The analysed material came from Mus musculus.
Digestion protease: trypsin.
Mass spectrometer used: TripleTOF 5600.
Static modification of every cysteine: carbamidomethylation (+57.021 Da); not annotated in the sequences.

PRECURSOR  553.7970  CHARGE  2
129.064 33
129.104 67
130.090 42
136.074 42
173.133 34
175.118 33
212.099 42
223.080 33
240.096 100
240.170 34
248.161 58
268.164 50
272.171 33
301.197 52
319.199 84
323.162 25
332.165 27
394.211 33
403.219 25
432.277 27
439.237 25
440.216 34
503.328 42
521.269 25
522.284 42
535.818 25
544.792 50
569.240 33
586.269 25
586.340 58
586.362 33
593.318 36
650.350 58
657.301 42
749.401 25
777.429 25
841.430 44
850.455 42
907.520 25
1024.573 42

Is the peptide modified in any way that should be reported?
Yes. Reportable: oxidation on M5.

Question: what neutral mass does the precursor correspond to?
Neutral mass = 2 × (m/z − 1.00728) = 1105.579 Da.

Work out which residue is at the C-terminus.
K (lysine).

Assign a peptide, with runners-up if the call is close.
QQTVM(+15.99)AIATK, probability 99%

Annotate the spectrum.
248.161,y2 +TK
319.199,y3 +A
432.277,y4 +I
503.328,y5 +A
650.350,y6 +M(+15.99)
850.455,y8 +TV
129.104,y1-H2O
240.096,b2-NH3
439.237,b4-H2O
440.216,b4-NH3
586.269,b5-H2O
657.301,b6-H2O
841.430,b8-H2O
544.792,prec-H2O++
332.165,int M(+15.99)AI

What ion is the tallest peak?
The signal at m/z 240.096 corresponds to b2-NH3, namely the first 2 residues (QQ), charge 1+ after loss of ammonia.

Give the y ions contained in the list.
y2, y3, y4, y5, y6 and y8.